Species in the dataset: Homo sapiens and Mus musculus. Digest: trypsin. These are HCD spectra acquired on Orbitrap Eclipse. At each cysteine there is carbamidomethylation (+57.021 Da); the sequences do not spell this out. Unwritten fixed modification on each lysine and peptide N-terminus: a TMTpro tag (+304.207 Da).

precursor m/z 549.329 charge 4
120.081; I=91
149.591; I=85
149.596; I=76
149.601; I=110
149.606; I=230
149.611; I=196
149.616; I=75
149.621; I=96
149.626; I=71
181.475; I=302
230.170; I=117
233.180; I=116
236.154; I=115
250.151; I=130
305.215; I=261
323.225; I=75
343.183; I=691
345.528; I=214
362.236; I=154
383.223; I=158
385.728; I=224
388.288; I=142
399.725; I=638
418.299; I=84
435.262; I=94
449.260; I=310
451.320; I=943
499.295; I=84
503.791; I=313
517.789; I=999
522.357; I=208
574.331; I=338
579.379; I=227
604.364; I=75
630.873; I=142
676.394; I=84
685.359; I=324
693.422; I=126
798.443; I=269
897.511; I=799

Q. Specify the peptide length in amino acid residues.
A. A total of 15 residues.

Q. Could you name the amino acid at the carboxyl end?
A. Lysine, i.e. K.

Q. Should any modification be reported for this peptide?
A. No modification to report.

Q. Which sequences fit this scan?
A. GHADIVHLLLQNGAK (99%)

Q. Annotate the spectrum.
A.
b(2)++: 250.151
cleaved tag: 305.215
b(4)++: 343.183
b(7)+++: 345.528
b(1)+: 362.236
b(8)+++: 383.223
b(5)++: 399.725
b(6)++: 449.260
y(1)+: 451.320
b(2)+: 499.295
b(7)++: 517.789
y(2)+: 522.357
b(8)++: 574.331
y(3)+: 579.379
b(9)++: 630.873
y(4)-NH3+: 676.394
b(4)+: 685.359
y(4)+: 693.422
b(5)+: 798.443
b(6)+: 897.511

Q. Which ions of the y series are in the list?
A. y1, y2, y3 and y4.

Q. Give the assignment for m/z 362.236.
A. m/z 362.236 represents b(1)+, namely the first residue (G), charge 1+.

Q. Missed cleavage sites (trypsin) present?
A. No, none.

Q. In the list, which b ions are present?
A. b1, b2, b4, b5, b6, b7, b8 and b9.